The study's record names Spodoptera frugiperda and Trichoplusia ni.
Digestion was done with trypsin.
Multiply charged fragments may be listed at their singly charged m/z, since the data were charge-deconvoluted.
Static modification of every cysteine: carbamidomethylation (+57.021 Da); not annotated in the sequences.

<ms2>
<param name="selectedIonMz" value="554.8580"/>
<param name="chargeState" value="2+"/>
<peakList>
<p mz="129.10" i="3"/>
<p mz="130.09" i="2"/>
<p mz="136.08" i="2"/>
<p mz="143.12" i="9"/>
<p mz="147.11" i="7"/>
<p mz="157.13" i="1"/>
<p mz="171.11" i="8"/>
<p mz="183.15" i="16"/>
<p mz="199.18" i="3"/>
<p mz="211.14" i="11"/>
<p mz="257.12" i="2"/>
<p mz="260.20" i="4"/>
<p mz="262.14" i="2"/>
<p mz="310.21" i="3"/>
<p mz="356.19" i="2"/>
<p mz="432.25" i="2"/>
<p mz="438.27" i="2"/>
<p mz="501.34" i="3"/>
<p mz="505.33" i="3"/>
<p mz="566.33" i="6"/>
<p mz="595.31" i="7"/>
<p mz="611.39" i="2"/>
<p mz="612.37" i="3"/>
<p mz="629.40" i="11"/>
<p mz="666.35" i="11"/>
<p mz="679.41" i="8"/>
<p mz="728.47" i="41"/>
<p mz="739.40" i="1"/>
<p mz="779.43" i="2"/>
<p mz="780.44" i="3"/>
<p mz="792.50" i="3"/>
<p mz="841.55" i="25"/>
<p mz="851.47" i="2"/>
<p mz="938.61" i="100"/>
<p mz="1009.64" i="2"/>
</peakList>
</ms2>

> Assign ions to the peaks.
129.10 y1-18, 130.09 y1-17, 143.12 a2, 147.11 y1, 171.11 b2, 183.15 int(PL-28), 211.14 int(PL), 257.12 int(QQ), 260.20 y2, 310.21 int(PLV), 356.19 int(VQQ), 438.27 int(PLVQ), 501.34 y4, 505.33 y9^2+, 566.33 int(PLVQQ), 612.37 y5-17, 629.40 y5, 679.41 int(PLVQQI), 728.47 y6, 841.55 y7, 938.61 y8, 1009.64 y9

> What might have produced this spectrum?
VAPLVQQILK, 99%

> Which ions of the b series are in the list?
b2.

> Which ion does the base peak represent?
At m/z 938.61: y8, corresponding to the last 8 residues (PLVQQILK), charge 1+.